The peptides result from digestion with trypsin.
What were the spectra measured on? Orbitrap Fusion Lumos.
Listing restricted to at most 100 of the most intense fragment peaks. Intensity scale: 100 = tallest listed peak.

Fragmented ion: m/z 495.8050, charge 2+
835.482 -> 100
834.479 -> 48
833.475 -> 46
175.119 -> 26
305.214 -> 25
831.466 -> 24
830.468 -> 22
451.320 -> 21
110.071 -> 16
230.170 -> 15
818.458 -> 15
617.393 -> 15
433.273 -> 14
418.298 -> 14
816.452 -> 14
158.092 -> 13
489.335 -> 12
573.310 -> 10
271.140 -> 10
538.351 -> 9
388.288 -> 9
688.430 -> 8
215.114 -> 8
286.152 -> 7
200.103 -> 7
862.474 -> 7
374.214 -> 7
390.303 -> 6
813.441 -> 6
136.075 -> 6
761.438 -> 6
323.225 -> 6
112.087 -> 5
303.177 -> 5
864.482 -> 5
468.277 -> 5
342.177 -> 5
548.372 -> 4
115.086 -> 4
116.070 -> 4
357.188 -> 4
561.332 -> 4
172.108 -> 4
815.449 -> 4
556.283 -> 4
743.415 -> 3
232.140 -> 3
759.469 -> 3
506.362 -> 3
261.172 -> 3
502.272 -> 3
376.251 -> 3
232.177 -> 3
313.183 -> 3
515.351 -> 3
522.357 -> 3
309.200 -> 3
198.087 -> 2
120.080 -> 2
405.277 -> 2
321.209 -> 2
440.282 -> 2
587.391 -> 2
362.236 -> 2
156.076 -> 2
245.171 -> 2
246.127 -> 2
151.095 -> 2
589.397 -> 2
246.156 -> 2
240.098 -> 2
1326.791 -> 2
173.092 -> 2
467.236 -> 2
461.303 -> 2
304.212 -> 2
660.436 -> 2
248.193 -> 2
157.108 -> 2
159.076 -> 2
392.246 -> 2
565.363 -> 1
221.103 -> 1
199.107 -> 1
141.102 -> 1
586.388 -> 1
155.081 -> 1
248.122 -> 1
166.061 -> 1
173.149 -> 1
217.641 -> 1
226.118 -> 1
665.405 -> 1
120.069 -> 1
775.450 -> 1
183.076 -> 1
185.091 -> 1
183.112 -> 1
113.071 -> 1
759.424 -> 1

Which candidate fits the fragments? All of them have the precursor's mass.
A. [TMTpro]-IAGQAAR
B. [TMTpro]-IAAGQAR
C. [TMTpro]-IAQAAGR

Final answer: C, [TMTpro]-IAQAAGR. In terms of matched b and y ions, the counts are 6 for A, 8 for B and 11 for C.

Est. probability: 99%
Fragment annotation: 175.119: y1, 232.140: y2, 303.177: y3, 374.214: y4, 502.272: y5, 573.310: y6, 418.298: b1, 489.335: b2, 617.393: b3, 688.430: b4, 759.469: b5, 157.108: y1-H2O, 158.092: y1-NH3, 215.114: y2-NH3, 286.152: y3-NH3, 357.188: y4-NH3, 556.283: y6-NH3, 390.303: a1, 589.397: a3, 660.436: a4, 200.103: int(AAG), 271.140: int(AQA), 342.177: int(AQAA), 112.087: imm. R-NH3, 305.214: whole tag